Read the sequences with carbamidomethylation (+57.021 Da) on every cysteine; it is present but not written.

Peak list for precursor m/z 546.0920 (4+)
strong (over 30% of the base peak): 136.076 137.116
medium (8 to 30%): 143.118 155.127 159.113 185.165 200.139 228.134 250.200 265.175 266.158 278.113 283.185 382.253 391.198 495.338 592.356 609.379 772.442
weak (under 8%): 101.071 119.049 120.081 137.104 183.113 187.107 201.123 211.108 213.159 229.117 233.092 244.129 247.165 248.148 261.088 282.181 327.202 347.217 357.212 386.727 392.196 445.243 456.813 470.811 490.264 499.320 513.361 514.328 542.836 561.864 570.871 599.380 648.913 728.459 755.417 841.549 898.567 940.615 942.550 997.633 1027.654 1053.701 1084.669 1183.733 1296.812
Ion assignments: 155.127 y1; 283.185 y2; 382.253 y3; 495.338 y4; 609.379 y5; 772.442 y6; 386.727 y6 2+; 942.550 y8; 250.200 b2; 728.459 b6; 841.549 b7; 940.615 b8; 470.811 b8 2+; 1053.701 b9; 570.871 b10 2+; 1296.812 b12; 648.913 b12 2+; 137.116 y1-H2O; 265.175 y2-H2O; 266.158 y2-NH3; 592.356 y5-NH3; 755.417 y6-NH3; 561.864 b10-H2O 2+; 159.113 int SV-CO; 183.113 int IS-H2O; 185.165 int IV-CO; 187.107 int SV; 200.139 int LN-CO; 201.123 int IS; 213.159 int IV; 228.134 int LN; 229.117 int DI; 244.129 int SVG; 278.113 int YN; 327.202 int NLV; 357.212 int ISVG; 391.198 int IYN; 490.264 int YNLV; 101.071 immonium Q; 136.076 immonium Y
ID: LK[Label:13C(6)15N(2)]LNK[Label:13C(6)15N(2)]DIVISVGIYNLVQK[Label:13C(6)15N(2)] - confident, 99%
Modifications: a heavy SILAC label on K2, a heavy SILAC label on K5 and a heavy SILAC label on K19
Error: +1.4 ppm
Intensity explained: 82%
Cleavages seen: 14 of 18
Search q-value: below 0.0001
Protein match: X-ray repair cross-complementing protein 6 (XRCC6, P12956)
Protein's organism: Homo sapiens
Measured neutral mass: 2180.339 Da

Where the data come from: Source organism: Homo sapiens. Recorded for this sample: strain: HEK293T; material: nuclear extract pull-down; extract: mononucleosome pull-down, in-gel digest; bait: H2AK119ub1 mononucleosome and unmodified H2A mononucleosome mixed. The peptides come from proteins digested with trypsin. Fragment spectra were generated by HCD and measured on Q Exactive.